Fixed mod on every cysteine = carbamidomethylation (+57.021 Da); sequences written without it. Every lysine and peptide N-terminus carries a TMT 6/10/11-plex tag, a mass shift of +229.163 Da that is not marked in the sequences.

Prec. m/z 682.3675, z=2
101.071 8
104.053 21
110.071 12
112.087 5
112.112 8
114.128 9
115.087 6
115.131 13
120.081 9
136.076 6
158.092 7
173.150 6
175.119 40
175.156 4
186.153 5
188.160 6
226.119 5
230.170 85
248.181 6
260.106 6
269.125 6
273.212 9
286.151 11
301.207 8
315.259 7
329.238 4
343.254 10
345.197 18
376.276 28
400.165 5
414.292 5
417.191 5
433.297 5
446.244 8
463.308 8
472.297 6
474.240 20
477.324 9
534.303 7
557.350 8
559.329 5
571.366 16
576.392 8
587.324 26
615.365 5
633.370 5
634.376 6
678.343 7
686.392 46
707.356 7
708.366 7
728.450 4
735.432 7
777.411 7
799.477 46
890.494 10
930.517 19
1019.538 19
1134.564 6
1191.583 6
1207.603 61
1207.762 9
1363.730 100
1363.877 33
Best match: DELVLMMQR
Posterior probability: 99%
Modified residues: only the fixed ones
Chemical formula: C55[13C]4H103N14[15N]O17S2
Monoisotopic mass: 1362.7202 Da
Error: +0.2 ppm
Explained intensity: 56%
Bonds covered: 7 of 8
Protein: Protein TFG (TFG, Q92734)
Residues: 34-42
Observed mass: 1362.720 Da
Termini: one end was not made by the enzyme
Matched peaks: imm Q at 101.071, imm M at 104.053, imm R-NH3 at 112.087, y1-NH3 at 158.092, y1 at 175.119, whole tag at 230.170, y2-NH3 at 286.151, b1 at 345.197, y3-NH3 at 417.191, a2 at 446.244, b2 at 474.240, a3 at 559.329, b3 at 587.324, y5 at 678.343, b4 at 686.392, y6 at 777.411, b5 at 799.477, y7 at 890.494, b6 at 930.517, y8 at 1019.538, precursor at 1363.730

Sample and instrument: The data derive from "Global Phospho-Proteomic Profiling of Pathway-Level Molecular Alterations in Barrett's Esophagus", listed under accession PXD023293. The sample was prepared from Homo sapiens. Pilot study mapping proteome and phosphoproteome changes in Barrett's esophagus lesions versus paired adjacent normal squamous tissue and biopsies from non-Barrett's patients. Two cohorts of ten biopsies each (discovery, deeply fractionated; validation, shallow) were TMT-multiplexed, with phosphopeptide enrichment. Sample conditions: material: esophageal biopsy; multiplexed: Barrett's esophagus, paired adjacent normal and non-Barrett's control biopsies. Proteins were subjected to digestion with trypsin. The measurements were made on Q Exactive HF-X. Fragments with a clear isotope pattern were recalculated as singly charged ions.